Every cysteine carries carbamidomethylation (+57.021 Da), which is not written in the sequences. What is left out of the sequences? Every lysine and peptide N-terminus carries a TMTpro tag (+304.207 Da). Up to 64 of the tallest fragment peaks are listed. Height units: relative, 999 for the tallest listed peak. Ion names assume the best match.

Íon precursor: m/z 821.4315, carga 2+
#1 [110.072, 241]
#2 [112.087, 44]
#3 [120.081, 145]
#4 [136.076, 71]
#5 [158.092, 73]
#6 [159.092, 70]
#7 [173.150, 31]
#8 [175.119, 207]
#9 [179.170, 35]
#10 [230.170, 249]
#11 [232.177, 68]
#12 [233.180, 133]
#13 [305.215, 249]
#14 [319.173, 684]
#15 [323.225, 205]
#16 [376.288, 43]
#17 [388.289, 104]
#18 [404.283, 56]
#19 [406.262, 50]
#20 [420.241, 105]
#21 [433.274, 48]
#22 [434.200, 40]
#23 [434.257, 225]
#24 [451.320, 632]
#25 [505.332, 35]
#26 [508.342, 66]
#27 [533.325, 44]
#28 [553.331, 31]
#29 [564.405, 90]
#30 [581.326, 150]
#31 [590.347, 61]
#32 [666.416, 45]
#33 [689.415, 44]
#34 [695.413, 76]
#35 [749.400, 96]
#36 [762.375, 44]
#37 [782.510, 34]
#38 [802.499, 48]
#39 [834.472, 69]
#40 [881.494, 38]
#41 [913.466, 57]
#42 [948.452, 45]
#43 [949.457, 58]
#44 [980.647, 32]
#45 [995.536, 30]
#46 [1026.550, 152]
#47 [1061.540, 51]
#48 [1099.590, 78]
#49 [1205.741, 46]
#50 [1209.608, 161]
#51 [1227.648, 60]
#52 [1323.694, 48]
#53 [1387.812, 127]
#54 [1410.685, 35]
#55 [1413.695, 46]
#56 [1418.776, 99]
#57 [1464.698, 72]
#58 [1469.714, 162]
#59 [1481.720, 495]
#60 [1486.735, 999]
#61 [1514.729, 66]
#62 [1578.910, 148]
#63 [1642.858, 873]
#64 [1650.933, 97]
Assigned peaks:
m/z 175.119: y1 +R
m/z 319.173: y3 +SG
m/z 434.200: y4 +N(+0.98)
m/z 762.375: y7 +NTL
m/z 948.452: y8 +W
m/z 1061.540: y9 +I
m/z 434.257: b1 +E
m/z 581.326: b2 +F
m/z 1323.694: b8
m/z 158.092: y1-17
m/z 406.262: a1
m/z 553.331: a2
m/z 666.416: a3
m/z 112.087: Imm-R-17
m/z 120.081: Imm-F
m/z 159.092: Imm-W
m/z 305.215: cleaved tag
First choice: EFIWNTLN(+0.98)SGR
Estimated confidence: 99%
Chemical formula: C68[13C]7H113N17[15N]2O22; Mass error: +0.1 ppm; Share of listed intensity explained: 25%; Bonds covered: 7 of 10; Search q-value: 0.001; Species: Python bivittatus; Precursor neutral mass: 1640.848 Da; Stretches of unproven order: N5-L7, S9-G10

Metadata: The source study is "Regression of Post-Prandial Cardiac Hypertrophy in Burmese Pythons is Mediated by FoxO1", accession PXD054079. Organism of origin: Python bivittatus. Sample details: material: heart ventricle tissue; mixed: pooled feeding timepoints (TMT multiplex). Digestion protease: trypsin. Acquisition was done on Q Exactive HF-X. Fragment peaks have been charge-reduced to 1+ wherever their charge could be determined.